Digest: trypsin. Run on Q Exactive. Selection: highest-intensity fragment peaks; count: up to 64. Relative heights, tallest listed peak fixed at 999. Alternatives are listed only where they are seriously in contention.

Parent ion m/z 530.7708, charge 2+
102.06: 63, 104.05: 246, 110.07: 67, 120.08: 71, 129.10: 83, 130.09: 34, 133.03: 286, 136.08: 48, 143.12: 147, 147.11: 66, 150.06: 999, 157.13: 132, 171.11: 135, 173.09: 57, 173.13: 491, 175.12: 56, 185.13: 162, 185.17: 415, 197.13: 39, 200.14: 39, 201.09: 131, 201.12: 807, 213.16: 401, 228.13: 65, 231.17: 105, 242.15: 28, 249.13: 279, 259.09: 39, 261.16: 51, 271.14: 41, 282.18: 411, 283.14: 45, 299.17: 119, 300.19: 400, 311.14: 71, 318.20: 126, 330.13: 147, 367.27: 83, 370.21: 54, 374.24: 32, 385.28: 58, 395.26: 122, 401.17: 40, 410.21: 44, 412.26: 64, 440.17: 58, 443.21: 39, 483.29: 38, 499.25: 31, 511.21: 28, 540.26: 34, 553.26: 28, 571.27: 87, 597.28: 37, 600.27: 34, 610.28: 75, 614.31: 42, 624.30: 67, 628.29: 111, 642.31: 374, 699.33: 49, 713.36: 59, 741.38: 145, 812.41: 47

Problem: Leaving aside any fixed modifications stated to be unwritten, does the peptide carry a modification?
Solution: None to report.

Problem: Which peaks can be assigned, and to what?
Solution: y_1 150.06, y_2 249.13, b_2 185.13, b_4 443.21, b_6 571.27, b_7 642.31, b_8 741.38, b_9 812.41, b_6-H2O 553.26, b_7-H2O 624.30, a_2 157.13, a_7 614.31, internal GAV 228.13, internal AVA 242.15, internal AGAV 299.17, internal AEE 330.13, internal AEEA 401.17, immonium E 102.06, immonium M 104.05

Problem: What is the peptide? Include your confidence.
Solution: IAEEAGAVAVM [0.99]

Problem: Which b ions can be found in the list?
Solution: b2, b4, b6, b7, b8 and b9.

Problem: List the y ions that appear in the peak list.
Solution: y1 and y2.